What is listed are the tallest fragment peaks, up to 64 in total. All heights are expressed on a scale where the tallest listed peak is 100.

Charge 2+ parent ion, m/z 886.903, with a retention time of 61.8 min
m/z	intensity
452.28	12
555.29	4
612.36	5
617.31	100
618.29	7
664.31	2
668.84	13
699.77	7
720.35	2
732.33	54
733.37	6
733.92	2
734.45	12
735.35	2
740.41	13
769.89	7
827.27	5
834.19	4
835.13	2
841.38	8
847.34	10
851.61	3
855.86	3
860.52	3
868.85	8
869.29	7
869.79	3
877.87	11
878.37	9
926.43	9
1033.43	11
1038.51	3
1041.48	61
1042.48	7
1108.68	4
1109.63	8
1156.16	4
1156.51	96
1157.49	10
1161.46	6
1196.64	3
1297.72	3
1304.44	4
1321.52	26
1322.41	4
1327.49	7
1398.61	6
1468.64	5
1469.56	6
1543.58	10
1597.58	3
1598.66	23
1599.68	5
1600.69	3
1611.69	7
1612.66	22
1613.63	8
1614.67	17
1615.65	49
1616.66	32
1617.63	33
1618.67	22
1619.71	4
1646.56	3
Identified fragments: b1 452.28, b2 612.36, y6 617.31, y6 iso1 618.29, y7 732.33, y7 iso1 733.37, b3 740.41, y8 847.34, prec-H2O++ 877.87, b4 926.43, y9 1033.43, b5 1041.48, b5 iso1 1042.48, b6 1156.51, b6 iso1 1157.49, y10 1161.46, b7-NH3 1196.64, y11-NH3 1304.44, y11 1321.52, y11 iso1 1322.41, b8 1327.49, b9 1398.61, b10 1469.56, b11 1598.66, b11 iso1 1599.68
Sequences that fit:
1. (+304.21)-FC(+57.02)QWDDGNAAER (confidence 99%)
Formula: C69[13C]7H110N20[15N]2O25S | Cleavages seen: 10 of 11 | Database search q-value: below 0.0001 | Source protein: CDP-glycosylpolyol phosphate:glycosylpolyol glycosylpolyolphosphotransferase (KY5_3162c, A0A291Q8Q4) | Residues: 699-710 | Precursor neutral mass: 1771.791 Da

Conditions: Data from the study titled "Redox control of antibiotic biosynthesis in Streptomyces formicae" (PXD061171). Taxonomy: Streptomyces formicae. Experimental condition: material: whole-cell biomass; medium: SFM agar; time: 5 days growth. Protein digestion was performed with trypsin. Spectra were acquired by CID fragmentation; the instrument was Orbitrap Eclipse. Fragment masses are of low resolution, good to about 0.5 m/z.